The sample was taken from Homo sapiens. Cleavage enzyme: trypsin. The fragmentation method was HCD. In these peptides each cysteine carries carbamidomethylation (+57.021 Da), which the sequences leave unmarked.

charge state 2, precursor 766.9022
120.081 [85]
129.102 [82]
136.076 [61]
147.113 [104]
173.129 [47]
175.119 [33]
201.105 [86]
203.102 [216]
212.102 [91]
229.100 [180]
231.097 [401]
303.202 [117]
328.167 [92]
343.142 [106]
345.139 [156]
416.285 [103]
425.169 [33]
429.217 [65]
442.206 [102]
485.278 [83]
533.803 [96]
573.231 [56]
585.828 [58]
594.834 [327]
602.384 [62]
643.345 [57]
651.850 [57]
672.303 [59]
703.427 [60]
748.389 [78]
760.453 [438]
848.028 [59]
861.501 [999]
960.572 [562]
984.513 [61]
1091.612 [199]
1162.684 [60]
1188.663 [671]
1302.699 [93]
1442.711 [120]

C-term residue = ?
Lysine (K).

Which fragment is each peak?
y1 (147.113); y3 (303.202); y4 (416.285); y6 (602.384); y7 (703.427); y8 (760.453); y9 (861.501); y10 (960.572); y11 (1091.612); y12 (1188.663); y12++ (594.834); y13 (1302.699); y13++ (651.850); b2 (231.097); b3 (345.139); b5 (573.231); b6 (672.303); y1-H2O (129.102); y12-H2O++ (585.828); y13-NH3++ (643.345); b4-NH3 (425.169); a2 (203.102); int(PM-CO) (201.105); int(NP) (212.102); int(PM) (229.100); int(PMV) (328.167); int(NPM) (343.142); int(PMVT) (429.217)

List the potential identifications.
TQ(deam)NPMVTGTSVLGVK (prob. 99%)

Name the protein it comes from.
Proteasome subunit beta type-4 (PSMB4, P28070), residues 46 to 60.